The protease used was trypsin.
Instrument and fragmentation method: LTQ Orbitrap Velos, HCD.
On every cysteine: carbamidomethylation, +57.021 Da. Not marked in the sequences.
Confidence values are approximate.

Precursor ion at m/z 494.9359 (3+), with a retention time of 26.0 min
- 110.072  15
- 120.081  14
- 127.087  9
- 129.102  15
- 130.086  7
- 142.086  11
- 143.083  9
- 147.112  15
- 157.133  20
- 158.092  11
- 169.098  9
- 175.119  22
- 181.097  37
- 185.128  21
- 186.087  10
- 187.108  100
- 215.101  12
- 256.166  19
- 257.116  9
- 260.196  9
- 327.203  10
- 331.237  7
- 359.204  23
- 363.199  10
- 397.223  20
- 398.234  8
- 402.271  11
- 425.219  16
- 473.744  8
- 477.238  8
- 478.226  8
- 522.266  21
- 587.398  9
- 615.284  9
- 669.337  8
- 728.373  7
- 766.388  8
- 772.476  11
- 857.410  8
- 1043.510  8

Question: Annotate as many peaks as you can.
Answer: 110.072 = immonium H, 157.133 = a2, 158.092 = y1-17, 175.119 = y1, 185.128 = b2, 256.166 = b3, 327.203 = b4, 363.199 = y3, 478.226 = y4, 615.284 = y5, 728.373 = y6, 857.410 = y7, 1043.510 = y9

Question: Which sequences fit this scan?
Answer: LAAALSVELHDTSR, secure

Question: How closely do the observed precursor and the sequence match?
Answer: Calc. m/z 494.9352, error +1.4 ppm.

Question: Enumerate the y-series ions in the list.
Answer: y1, y3, y4, y5, y6, y7 and y9.

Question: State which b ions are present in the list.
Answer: b2, b3 and b4.